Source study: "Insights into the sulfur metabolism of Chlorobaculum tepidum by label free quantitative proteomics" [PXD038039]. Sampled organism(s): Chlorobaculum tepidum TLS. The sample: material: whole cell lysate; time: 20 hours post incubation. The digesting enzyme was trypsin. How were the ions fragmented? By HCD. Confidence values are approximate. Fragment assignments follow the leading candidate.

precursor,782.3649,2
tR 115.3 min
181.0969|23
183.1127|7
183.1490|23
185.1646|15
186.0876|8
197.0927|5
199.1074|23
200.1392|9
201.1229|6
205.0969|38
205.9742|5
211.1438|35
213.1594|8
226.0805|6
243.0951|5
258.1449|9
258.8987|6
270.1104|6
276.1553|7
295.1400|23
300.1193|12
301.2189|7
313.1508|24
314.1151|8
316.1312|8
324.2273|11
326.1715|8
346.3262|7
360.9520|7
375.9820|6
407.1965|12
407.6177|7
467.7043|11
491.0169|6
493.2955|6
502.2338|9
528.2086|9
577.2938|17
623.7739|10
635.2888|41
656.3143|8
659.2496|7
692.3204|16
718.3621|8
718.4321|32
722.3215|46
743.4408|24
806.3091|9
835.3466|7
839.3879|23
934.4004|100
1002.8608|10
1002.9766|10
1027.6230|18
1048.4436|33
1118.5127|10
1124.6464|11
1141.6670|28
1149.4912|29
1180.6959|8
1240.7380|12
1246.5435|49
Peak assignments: 276.1553: y2 +EK; 407.1965: y3 +M; 635.2888: y5 +PM; 722.3215: y6 +S; 934.4004: y8 +PD; 467.7043: y8^2+; 1048.4436: y9 +N; 1149.4912: y10 +T; 1246.5435: y11 +P; 623.7739: y11^2+; 205.0969: b2 +GF; 258.1449: y2-H2O; 295.1400: int PTN-H2O; 300.1193: int PDS; 313.1508: int PTN; 316.1312: int SPM; 528.2086: int PDSPM; 659.2496: int PDSPMM
Putative peptide: GFLPTNPDSPMMEK (0.99)
PTMs: none | Molecular formula: C68H106N16O22S2 | Monoisotopic mass: 1562.7109 Da | Bonds covered: 9 of 13 | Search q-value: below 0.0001 | Organism: Chlorobaculum tepidum